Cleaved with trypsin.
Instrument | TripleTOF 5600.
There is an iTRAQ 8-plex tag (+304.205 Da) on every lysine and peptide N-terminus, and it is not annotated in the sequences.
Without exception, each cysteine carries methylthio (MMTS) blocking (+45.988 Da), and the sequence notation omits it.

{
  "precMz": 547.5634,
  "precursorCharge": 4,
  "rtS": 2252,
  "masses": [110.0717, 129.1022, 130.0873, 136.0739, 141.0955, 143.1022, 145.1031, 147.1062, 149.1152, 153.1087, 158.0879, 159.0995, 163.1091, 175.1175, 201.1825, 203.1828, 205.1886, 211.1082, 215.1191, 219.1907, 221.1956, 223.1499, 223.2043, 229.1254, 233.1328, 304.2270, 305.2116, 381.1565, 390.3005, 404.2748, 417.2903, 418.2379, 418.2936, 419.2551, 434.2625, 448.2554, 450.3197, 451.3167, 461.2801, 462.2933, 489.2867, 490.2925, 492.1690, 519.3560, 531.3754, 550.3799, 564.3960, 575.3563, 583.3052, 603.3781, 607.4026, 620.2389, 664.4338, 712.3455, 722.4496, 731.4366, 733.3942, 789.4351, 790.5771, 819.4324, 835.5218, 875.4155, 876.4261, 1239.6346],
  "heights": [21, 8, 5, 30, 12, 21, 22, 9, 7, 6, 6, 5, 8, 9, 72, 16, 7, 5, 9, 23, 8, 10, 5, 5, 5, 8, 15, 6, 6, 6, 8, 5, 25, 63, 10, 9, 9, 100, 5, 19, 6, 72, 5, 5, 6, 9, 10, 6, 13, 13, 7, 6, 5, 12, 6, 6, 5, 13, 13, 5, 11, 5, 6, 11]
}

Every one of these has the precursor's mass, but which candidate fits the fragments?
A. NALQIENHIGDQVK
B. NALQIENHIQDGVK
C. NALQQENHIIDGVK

Answer: C
Ion matches (b and y): 7 for A, 9 for B and 11 for C.

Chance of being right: 99%
Interpreted peaks: 110.0717: H immonium; 305.2116: tag ion; 419.2551: b1; 451.3167: y1; 462.2933: a2; 490.2925: b2; 550.3799: y2; 603.3781: b3; 607.4026: y3; 731.4366: b4; 733.3942: b10^2; 819.4324: b12^2; 835.5218: y5; 1239.6346: b8